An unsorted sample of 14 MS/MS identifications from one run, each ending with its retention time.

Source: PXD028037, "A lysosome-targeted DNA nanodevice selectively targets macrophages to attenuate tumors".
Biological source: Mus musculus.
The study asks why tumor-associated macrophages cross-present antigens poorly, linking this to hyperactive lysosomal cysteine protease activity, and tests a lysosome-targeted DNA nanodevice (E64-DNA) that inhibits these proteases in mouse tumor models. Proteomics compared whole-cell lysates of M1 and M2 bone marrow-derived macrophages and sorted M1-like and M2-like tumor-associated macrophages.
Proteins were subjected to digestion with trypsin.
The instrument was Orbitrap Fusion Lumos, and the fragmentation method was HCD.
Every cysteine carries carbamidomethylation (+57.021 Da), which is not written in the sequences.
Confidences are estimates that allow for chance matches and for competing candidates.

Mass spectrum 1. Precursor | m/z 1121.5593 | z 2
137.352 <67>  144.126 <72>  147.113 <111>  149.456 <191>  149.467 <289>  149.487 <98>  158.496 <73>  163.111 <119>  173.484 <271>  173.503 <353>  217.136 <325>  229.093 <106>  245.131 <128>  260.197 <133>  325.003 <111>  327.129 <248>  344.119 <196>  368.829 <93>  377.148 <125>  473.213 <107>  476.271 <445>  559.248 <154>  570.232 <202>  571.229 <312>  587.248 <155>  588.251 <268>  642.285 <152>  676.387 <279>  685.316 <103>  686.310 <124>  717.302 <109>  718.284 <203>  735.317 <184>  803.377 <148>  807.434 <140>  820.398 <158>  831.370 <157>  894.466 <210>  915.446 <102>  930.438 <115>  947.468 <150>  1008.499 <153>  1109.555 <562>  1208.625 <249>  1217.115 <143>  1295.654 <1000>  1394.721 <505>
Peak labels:
mz,ion
1295.654,y_12
1109.555,y_10
1394.721,y_13
476.271,y_4
217.136,a_2
571.229,b_6-NH3
676.387,y_6
588.251,b_6
1208.625,y_11
894.466,y_8
718.284,b_7-NH3
570.232,b_6-H2O
344.119,int(GGND)
735.317,b_7
831.370,b_8-NH3
1008.499,y_9
947.468,b_9
807.434,y_7
260.197,y_2
245.131,b_2
377.148,int(NDF)
930.438,b_9-NH3
147.113,y_1
717.302,b_7-H2O
473.213,b_5
229.093,int(GGN)
Sequence: MLGGNDFLVSVTNSMTVSELK (confidence 0.99)
tR = 171.3 min

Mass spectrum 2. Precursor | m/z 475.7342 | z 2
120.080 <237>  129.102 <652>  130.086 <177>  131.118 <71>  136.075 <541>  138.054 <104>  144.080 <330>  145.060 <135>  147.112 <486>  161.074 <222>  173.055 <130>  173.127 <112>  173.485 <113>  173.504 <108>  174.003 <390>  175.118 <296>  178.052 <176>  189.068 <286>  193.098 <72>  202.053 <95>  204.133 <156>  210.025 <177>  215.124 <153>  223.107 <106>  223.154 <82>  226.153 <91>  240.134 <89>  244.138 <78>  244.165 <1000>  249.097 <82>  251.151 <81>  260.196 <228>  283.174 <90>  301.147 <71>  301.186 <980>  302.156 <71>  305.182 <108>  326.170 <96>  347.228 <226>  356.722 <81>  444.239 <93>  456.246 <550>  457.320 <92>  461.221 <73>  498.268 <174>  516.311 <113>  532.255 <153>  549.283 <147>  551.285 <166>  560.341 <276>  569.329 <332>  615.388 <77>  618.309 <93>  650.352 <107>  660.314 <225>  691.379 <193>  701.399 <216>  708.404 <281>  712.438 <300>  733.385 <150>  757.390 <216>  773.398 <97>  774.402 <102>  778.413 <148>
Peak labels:
mz,ion
129.102,y_1-H2O
147.112,y_1
560.341,y_5
260.196,y_2
347.228,y_3
691.379,y_6
130.086,y_1-NH3
778.413,y_7
145.060,a_2
173.055,b_2
Sequence: DGSMNVSLK (confidence 0.99)
tR = 56.8 min

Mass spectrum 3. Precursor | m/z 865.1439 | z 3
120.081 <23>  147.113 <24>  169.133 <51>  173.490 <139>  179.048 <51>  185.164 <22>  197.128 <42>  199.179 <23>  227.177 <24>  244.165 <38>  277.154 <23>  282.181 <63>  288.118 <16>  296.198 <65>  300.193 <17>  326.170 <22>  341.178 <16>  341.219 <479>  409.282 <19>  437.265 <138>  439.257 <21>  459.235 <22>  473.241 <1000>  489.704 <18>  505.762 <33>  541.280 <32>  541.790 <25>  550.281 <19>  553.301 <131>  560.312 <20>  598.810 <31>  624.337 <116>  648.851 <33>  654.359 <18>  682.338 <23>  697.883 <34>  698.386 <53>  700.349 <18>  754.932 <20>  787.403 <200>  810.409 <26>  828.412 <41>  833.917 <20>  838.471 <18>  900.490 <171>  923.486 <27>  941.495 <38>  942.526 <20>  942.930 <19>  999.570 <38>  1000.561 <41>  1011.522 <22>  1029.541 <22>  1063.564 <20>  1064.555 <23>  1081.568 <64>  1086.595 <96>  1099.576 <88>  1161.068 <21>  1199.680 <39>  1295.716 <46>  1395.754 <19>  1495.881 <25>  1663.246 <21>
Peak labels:
mz,ion
341.219,y_3
787.403,y_7
900.490,y_8
553.301,y_5
624.337,y_6
1086.595,y_10
1099.576,b_11
296.198,int(PVV)
1081.568,b_11-H2O
282.181,int(VLS-H2O)
169.133,int(PV-CO)
1295.716,b_13
197.128,int(PV)
828.412,b_8
1199.680,y_11
244.165,y_2
999.570,y_9
941.495,b_9
923.486,b_9-H2O
810.409,b_8-H2O
227.177,b_2
147.113,y_1
199.179,a_2
277.154,y_5^2+
682.338,b_7-H2O
1011.522,b_10-NH3
439.257,b_4-H2O
409.282,int(PVVL)
700.349,b_7
300.193,int(VLS)
Sequence: LLTEDGAQLSAPVVLSVLYAPDPPK (confidence 0.99)
tR = 177.3 min

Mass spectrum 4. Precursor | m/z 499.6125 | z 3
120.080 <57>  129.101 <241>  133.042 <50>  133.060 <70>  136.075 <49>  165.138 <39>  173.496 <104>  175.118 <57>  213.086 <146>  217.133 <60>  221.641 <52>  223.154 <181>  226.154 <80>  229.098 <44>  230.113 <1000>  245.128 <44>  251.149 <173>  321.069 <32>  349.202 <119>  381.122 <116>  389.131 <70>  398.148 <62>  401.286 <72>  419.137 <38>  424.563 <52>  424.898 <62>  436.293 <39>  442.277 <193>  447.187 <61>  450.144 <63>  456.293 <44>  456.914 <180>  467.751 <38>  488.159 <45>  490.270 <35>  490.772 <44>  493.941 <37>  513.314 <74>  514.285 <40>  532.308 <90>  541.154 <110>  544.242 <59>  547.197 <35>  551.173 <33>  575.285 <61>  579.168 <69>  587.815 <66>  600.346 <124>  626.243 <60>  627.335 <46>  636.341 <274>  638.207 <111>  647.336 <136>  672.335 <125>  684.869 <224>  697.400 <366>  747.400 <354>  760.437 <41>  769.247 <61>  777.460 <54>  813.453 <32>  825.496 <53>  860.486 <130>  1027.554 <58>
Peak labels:
mz,ion
697.400,y_7
636.341,y_12^2+
684.869,y_13^2+
442.277,y_4
456.914,y_13^3+
672.335,b_6
600.346,y_6
349.202,y_7^2+
226.154,b_2
513.314,y_5
587.815,y_11^2+
424.898,y_12^3+ M+1
575.285,int(PFSDK)
447.187,int(PFSD)
544.242,int(PPFSD)
1027.554,y_10
120.080,Imm-F
175.118,y_1
825.496,y_8
221.641,y_4^2+
424.563,y_12^3+
627.335,y_12-H2O^2+
514.285,y_10^2+
493.941,prec-NH3^3+
Sequence: KPPFSDKPSAPLGR (confidence 0.99)
Probable co-eluting peptide: KPPLLNNADSVQAK (3+, m/z 498.95): b_4 436.293, y_5 532.308, y_6 647.336, b_7 777.460
tR = 52.4 min

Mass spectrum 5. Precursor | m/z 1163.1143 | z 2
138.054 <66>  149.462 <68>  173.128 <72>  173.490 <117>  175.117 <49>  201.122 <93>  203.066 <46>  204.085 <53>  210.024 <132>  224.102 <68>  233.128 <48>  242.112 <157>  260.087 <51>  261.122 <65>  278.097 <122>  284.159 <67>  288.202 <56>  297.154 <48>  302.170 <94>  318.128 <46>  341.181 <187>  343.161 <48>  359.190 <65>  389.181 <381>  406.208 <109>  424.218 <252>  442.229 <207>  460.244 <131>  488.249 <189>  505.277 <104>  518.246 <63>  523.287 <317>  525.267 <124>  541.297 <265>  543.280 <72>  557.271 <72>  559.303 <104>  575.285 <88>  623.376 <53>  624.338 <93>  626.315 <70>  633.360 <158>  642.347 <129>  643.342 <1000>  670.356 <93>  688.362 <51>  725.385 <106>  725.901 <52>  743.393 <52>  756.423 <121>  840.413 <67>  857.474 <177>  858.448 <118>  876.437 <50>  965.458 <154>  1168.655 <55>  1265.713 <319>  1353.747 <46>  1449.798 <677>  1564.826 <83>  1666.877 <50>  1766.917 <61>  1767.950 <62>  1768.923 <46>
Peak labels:
mz,ion
643.342,y_5
1449.798,y_13
1265.713,y_11
541.297,b_6-H2O
442.229,b_5-H2O
341.181,b_4-H2O
857.474,y_7
633.360,y_11^2+
242.112,b_3-H2O
460.244,b_5
642.347,b_7-H2O
756.423,y_6
559.303,b_6
302.170,int(TTV)
201.122,int(TV)
1564.826,y_14
173.128,int(TV-CO)
626.315,y_5-NH3
284.159,int(TTV-H2O)
359.190,b_4
1766.917,y_16
288.202,y_2
1168.655,y_10
623.376,int(PPTITI)
743.393,b_8-H2O
876.437,b_9
175.117,y_1
318.128,int(TTD)
Sequence: GTTVTVTTDPSPPTITIPEELR (confidence 0.99)
tR = 139.5 min

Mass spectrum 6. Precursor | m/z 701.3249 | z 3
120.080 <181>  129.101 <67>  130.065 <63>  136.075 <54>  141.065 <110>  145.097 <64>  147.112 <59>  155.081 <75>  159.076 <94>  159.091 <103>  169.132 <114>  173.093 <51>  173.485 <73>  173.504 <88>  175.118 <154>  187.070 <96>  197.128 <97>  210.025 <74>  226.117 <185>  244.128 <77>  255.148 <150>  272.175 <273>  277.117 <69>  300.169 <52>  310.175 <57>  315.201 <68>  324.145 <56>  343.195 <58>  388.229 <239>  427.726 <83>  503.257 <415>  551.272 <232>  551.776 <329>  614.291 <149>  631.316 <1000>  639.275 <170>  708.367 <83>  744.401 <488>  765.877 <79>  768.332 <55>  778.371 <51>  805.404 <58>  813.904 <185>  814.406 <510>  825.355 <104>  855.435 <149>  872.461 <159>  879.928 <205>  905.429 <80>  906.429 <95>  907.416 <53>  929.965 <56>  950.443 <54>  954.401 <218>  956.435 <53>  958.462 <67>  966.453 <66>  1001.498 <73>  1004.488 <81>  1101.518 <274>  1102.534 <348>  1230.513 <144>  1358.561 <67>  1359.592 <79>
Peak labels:
mz,ion
631.316,y_5
744.401,y_6
503.257,y_4
388.229,y_3
954.401,b_8
120.080,Imm-F
639.275,b_6
872.461,y_7
175.118,y_1
855.435,y_7-NH3
614.291,y_5-NH3
1230.513,b_10
825.355,b_7
159.091,Imm-W
187.070,b_2
906.429,y_14-NH3^2+
159.076,a_2
427.726,y_7-H2O^2+
1001.498,y_8
277.117,int(EF)
958.462,y_15^2+
1358.561,b_11
324.145,int(HW)
Sequence: ADSEVHWEFEQIQDNVR (confidence 0.99)
tR = 113.7 min

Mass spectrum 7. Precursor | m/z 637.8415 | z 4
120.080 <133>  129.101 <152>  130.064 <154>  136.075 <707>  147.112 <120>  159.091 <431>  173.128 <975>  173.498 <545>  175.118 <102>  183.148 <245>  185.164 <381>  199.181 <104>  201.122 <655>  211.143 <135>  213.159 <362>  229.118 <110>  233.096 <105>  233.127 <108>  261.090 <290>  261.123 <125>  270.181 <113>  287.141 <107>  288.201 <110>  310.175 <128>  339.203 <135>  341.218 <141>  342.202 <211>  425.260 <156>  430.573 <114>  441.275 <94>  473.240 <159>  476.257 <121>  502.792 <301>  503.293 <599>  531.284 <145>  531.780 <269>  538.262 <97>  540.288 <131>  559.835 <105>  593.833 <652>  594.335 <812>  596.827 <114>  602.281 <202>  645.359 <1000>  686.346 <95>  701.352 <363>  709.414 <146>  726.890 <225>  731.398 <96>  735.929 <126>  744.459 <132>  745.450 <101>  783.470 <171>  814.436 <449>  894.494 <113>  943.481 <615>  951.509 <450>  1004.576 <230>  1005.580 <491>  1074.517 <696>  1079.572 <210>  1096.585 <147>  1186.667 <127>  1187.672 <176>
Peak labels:
mz,ion
645.359,y_12^2+
136.075,Imm-Y
951.509,y_9
159.091,Imm-W
185.164,a_2
213.159,b_2
531.780,y_10-NH3^2+
726.890,y_13^2+
1079.572,y_10
425.260,y_3
1096.585,b_10
709.414,y_6
341.218,b_3
339.203,int(PLQ)
540.288,y_10^2+
476.257,y_9^2+
430.573,y_12^3+
596.827,y_11^2+
270.181,int(GVL)
894.494,y_8
288.201,y_2
175.118,y_1
Sequence: VLQAGVLDNWYPLQGGQGQVHLR (confidence 0.99)
Probable co-eluting peptide: SLMELVEYYK (2+, m/z 637.82): y_1 147.112, b_2 201.122, y_2 310.175, y_3 473.240, y_4 602.281, y_5 701.352, y_6 814.436, y_7 943.481, y_8 1074.517
tR = 143.9 min

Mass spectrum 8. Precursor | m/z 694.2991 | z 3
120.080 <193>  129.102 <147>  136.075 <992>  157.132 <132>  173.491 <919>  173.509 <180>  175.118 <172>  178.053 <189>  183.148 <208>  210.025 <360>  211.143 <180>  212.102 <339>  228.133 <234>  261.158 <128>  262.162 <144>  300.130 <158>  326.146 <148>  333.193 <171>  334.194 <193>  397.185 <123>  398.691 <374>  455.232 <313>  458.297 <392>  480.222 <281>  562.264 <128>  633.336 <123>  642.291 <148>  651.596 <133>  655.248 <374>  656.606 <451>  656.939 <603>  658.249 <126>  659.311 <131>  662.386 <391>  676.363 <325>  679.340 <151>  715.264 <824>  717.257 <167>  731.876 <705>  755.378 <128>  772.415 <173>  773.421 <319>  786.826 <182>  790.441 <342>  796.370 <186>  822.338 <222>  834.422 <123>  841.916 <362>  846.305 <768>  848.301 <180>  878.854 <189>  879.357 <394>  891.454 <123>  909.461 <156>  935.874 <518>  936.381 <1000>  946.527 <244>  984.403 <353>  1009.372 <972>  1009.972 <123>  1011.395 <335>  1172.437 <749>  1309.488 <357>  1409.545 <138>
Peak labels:
mz,ion
936.381,y_14^2+ M+1
136.075,Imm-Y
1009.372,y_7
715.264,y_5
846.305,y_6
1172.437,y_8
656.939,y_15^3+ M+1
935.874,y_14^2+
656.606,y_15^3+
879.357,y_13^2+ M+1
655.248,y_9^2+
1309.488,y_9
984.403,y_15^2+
455.232,b_8^2+
183.148,a_2
878.854,y_13^2+
211.143,b_2
175.118,y_1
300.130,int(NNA)
909.461,b_8
326.146,int(PNN)
659.311,int(PNNAYV)
755.378,b_7-NH3
658.249,y_4
397.185,int(PNNA)
891.454,b_8-H2O
Sequence: LPNNAYVHYYMGCCYR (confidence 0.99)
tR = 96.0 min

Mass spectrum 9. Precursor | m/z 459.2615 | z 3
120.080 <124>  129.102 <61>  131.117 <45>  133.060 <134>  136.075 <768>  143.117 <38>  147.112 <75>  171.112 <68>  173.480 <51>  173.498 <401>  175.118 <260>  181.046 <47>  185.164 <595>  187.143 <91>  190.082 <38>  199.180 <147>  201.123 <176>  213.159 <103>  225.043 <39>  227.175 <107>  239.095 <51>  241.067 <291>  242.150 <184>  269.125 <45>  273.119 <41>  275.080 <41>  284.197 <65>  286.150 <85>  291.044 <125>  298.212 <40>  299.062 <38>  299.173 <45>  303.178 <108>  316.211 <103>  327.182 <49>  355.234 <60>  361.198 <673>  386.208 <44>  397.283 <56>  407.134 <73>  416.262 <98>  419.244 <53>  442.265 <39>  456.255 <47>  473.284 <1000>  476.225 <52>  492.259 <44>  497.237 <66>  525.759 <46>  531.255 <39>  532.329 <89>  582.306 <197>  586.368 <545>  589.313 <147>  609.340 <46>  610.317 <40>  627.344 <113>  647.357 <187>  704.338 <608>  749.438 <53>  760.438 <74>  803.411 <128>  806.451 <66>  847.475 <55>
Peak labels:
mz,ion
473.284,y_4
136.075,Imm-Y
586.368,y_5
175.118,y_1
242.150,b_2
627.344,b_6
303.178,y_2
416.262,y_3
286.150,y_2-NH3
806.451,y_7
284.197,int(LGL)
355.234,b_3
749.438,y_6
456.255,y_4-NH3
609.340,b_6-H2O
299.173,int(GLQ)
273.119,int(SQG)
610.317,b_6-NH3
442.265,b_4
Sequence: IQLSQGYLGLQR (confidence 0.99)
tR = 107.2 min

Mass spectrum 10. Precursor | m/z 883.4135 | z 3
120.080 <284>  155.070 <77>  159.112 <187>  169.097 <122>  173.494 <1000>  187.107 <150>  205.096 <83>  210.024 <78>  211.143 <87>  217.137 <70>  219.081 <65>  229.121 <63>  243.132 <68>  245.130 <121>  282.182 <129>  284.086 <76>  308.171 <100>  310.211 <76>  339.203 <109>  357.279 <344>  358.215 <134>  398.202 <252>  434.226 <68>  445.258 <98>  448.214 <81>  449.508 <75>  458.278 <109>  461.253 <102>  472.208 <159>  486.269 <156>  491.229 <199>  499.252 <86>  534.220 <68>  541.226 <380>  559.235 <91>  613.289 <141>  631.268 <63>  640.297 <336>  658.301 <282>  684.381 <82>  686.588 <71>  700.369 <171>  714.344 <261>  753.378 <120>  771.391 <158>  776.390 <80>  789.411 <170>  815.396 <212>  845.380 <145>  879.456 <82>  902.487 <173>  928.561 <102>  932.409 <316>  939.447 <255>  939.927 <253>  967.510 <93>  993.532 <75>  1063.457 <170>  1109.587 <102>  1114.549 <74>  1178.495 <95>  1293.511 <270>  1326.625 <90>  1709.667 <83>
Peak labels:
mz,ion
541.226,b_6-H2O
640.297,b_7-H2O
932.409,y_8
120.080,Imm-F
658.301,b_7
1293.511,y_11
714.344,y_6
398.202,y_3
159.112,a_2
1063.457,y_9
771.391,b_8
486.269,int(PALGF)
187.107,b_2
845.380,y_7
613.289,y_5
282.182,int(IPA)
169.097,b_2-H2O
753.378,b_8-H2O
339.203,int(PALG)
1109.587,b_12
1178.495,y_10
559.235,b_6
211.143,int(IP)
499.252,y_4
205.096,int(GF)
310.211,int(VIP)
243.132,y_2-H2O
219.081,int(MS)
Sequence: SVEGDAVIPALGFVDDMSMTNTHEL (confidence 0.99)
tR = 179.7 min

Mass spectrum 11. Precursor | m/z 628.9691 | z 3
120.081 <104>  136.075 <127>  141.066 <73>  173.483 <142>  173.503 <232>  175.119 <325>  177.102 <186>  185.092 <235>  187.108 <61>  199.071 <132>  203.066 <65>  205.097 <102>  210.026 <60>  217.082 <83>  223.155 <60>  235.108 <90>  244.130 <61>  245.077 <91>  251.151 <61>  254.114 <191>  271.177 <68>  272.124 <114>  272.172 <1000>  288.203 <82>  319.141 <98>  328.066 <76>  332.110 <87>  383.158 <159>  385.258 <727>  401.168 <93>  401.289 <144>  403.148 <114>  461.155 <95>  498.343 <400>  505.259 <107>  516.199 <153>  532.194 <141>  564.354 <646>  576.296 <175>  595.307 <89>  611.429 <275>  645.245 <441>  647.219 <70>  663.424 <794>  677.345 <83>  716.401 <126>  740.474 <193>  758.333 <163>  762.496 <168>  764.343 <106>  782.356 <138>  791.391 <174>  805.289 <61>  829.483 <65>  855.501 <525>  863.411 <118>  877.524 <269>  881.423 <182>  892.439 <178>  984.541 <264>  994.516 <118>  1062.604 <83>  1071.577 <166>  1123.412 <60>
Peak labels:
mz,ion
663.424,y_5
564.354,y_4
175.119,y_1
877.524,y_7
177.102,a_2
762.496,y_6
401.289,y_3
136.075,Imm-Y
120.081,Imm-F
205.097,b_2
319.141,b_3
1062.604,y_9
288.203,y_2
271.177,y_2-NH3
805.289,b_8-H2O
1123.412,b_11
Sequence: GFNASGCEGQDVVYLLR (confidence 0.99)
tR = 132.2 min

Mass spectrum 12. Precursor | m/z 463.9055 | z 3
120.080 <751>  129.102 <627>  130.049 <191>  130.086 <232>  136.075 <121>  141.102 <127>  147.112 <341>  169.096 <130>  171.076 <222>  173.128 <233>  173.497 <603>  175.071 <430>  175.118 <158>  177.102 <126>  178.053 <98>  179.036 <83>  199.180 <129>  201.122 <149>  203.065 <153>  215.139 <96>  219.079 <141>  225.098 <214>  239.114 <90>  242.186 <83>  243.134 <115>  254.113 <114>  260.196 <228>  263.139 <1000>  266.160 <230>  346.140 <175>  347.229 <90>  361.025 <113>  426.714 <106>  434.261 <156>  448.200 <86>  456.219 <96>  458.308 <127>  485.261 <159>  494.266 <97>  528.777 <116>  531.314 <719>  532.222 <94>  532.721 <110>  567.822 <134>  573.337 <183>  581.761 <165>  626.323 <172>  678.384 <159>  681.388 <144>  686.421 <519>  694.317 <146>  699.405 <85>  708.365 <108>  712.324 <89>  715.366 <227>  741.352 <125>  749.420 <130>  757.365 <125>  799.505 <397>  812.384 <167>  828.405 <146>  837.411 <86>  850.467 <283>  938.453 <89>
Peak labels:
mz,ion
120.080,Imm-F
531.314,y_5
129.102,y_1-H2O
175.071,a_2
147.112,y_1
850.467,y_8
130.086,y_1-NH3
266.160,y_5^2+
260.196,y_2
678.384,y_6
485.261,y_9-H2O^2+
434.261,y_4
203.065,b_2
694.317,b_7-H2O
749.420,y_7
528.777,y_10-H2O^2+
494.266,y_9^2+
347.229,y_3
712.324,b_7
242.186,y_2-H2O
Sequence: DSLSHTAFPSSLK (confidence 0.99)
tR = 80.2 min

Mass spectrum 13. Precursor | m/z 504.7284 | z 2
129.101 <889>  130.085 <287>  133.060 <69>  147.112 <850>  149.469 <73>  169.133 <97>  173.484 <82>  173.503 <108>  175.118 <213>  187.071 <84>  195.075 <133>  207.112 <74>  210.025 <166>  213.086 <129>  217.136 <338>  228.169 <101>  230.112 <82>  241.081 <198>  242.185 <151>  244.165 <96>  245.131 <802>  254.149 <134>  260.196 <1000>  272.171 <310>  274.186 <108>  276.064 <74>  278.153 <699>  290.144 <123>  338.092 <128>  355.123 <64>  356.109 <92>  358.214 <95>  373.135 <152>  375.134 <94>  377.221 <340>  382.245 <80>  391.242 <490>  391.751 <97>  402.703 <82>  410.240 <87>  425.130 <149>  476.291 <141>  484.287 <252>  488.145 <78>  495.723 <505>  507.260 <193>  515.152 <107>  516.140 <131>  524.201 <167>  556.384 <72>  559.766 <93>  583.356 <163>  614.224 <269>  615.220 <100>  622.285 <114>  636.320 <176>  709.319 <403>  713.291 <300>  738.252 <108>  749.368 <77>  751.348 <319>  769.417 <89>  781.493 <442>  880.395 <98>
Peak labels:
mz,ion
129.101,y_1-H2O
147.112,y_1
278.153,y_2
495.723,prec-H2O^2+
377.221,y_3
751.348,y_6
713.291,b_6-H2O
130.085,y_1-NH3
614.224,b_5-H2O
241.081,b_2-NH3
636.320,y_5
373.135,b_3
476.291,y_4
516.140,b_4-NH3
515.152,b_4-H2O
880.395,y_7
375.134,int(DCV)
356.109,b_3-NH3
230.112,a_2
355.123,b_3-H2O
Sequence: QEDCVVMK (confidence 0.99)
tR = 36.1 min

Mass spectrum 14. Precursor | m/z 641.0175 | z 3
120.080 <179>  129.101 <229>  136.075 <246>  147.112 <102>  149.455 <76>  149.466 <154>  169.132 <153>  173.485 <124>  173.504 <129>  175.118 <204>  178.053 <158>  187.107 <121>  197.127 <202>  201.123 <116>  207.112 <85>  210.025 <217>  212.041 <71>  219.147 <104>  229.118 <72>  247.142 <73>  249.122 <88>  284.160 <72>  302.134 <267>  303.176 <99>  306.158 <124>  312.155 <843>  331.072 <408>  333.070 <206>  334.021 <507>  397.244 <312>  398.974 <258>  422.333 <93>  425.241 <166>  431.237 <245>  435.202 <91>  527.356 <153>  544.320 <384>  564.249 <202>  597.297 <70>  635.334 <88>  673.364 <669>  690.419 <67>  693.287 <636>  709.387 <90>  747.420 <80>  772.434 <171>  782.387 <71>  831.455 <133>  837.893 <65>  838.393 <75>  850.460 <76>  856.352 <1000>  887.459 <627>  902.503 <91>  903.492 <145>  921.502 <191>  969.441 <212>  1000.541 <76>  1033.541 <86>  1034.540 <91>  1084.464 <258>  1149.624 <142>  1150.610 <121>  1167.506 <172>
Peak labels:
mz,ion
673.364,y_5
887.459,y_7
544.320,y_4
397.244,b_4-NH3
136.075,Imm-Y
431.237,y_3
175.118,y_1
921.502,b_9
772.434,y_6
527.356,b_5
903.492,b_9-H2O
1149.624,b_11
303.176,y_2
1000.541,y_8
690.419,b_6
Sequence: KVVSIYGSSIDVELQQR (confidence 0.99)
tR = 107.3 min